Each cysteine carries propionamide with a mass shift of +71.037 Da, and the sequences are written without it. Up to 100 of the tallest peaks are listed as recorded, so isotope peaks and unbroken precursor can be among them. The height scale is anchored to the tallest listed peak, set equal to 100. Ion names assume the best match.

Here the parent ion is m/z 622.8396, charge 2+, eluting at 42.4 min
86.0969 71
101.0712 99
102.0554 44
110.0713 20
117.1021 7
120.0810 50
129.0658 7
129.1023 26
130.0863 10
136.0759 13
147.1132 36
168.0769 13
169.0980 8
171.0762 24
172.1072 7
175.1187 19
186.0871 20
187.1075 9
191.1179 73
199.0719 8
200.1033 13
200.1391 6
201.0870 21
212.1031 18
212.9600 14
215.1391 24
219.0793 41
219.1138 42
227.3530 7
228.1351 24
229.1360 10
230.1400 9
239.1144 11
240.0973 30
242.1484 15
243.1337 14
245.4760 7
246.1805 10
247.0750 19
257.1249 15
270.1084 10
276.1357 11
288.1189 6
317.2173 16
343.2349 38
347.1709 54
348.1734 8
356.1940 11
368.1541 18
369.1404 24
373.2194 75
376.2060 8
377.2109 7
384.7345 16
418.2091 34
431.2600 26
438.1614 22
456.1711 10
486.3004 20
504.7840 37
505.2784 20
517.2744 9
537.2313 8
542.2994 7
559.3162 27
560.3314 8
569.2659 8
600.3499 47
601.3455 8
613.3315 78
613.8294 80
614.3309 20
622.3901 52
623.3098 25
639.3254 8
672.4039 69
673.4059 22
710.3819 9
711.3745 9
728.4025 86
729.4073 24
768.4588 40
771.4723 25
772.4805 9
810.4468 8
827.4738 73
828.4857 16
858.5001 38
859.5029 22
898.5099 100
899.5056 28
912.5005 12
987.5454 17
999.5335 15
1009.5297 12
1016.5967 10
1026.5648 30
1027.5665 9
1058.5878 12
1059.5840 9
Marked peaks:
mz,ion
175.12,y1
373.22,y3
486.30,y4
600.35,y5
728.40,y6
827.47,y7
898.51,y8
1026.56,y9
219.11,b2
347.17,b3
418.21,b4
517.27,b5
356.19,y3-NH3
710.38,y6-H2O
711.37,y6-NH3
810.45,y7-NH3
1009.53,y9-NH3
504.78,y9-H2O^2
505.28,y9-NH3^2
191.12,a2
613.83,precursor-H2O^2
172.11,int QA-CO
200.10,int QA
200.14,int VQ-CO
228.14,int VQ
276.14,int FQ
86.10,Imm-L/I
101.07,Imm-Q
120.08,Imm-F
348.17,b3 M+1
614.33,precursor-H2O^2 M+1
729.41,y6 M+1
899.51,y8 M+1
1027.57,y9 M+1
Assignment: AFQAVQNLPTR [99%]
Precursor error: -2.1 ppm
Source protein: Rho GTPase-activating protein 18 (ARHGAP18, A0AAF6DLS1)
Protein positions: 423-433
Organism: Bos taurus
Observed mass: 1243.665 Da
Apparently also in the isolation window: QGAESVLQNGLK, 2+, precursor 622.34. Ions: y1 147.11, b2 186.09, b3 257.12, y3 317.22, y4 431.26, y5 559.32, y6 672.40, y7 771.47, y8 858.50, y9 987.55, y10 1058.59

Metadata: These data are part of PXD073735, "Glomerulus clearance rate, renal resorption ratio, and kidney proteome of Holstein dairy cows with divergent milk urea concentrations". This sample is of Bos taurus origin. Experimental condition: strain: German Holstein; material: kidney cortex and medulla; medium: total mixed ration, 15% crude protein. The proteins underwent trypsin digestion. Run on Q Exactive HF.